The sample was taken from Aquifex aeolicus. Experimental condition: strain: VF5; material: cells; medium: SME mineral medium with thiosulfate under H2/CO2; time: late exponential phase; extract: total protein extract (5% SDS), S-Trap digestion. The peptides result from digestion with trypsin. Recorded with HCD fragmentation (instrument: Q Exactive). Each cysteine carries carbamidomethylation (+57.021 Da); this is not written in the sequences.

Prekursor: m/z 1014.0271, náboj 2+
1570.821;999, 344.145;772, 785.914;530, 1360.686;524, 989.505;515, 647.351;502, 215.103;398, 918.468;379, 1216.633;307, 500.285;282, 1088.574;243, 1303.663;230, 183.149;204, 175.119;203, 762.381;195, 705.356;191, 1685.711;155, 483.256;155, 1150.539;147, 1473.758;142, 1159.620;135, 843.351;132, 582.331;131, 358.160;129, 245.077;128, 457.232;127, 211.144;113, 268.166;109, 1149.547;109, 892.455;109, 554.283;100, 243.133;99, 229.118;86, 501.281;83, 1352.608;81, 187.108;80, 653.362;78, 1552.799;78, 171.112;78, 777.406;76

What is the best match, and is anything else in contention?
VDELPLGSGAVAGVDFPLDR (0.99)

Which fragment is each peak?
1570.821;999 [y16], 344.145;772 [b3], 785.914;530 [y16^2+], 1360.686;524 [y14], 989.505;515 [y9], 647.351;502 [y5], 215.103;398 [b2], 918.468;379 [y8], 1216.633;307 [y12], 500.285;282 [y4], 1088.574;243 [y10], 1303.663;230 [y13], 183.149;204 [internal LP-CO], 175.119;203 [y1], 762.381;195 [y6], 705.356;191 [?], 1685.711;155 [?], 483.256;155 [y4-NH3], 1150.539;147 [?], 1473.758;142 [y15], 1159.620;135 [y11], 843.351;132 [?], 582.331;131 [?], 358.160;129 [internal DEL], 245.077;128 [internal DE], 457.232;127 [b4], 211.144;113 [internal LP], 268.166;109 [internal PLG], 1149.547;109 [?], 892.455;109 [?], 554.283;100 [b5], 243.133;99 [internal EL], 229.118;86 [internal LD], 501.281;83 [?], 1352.608;81 [?], 187.108;80 [a2], 653.362;78 [?], 1552.799;78 [y16-H2O], 171.112;78 [internal LG], 777.406;76 [y16-NH3^2+]

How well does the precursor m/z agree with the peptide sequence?
Calculation gives m/z 1014.0258, hence an error of +1.2 ppm.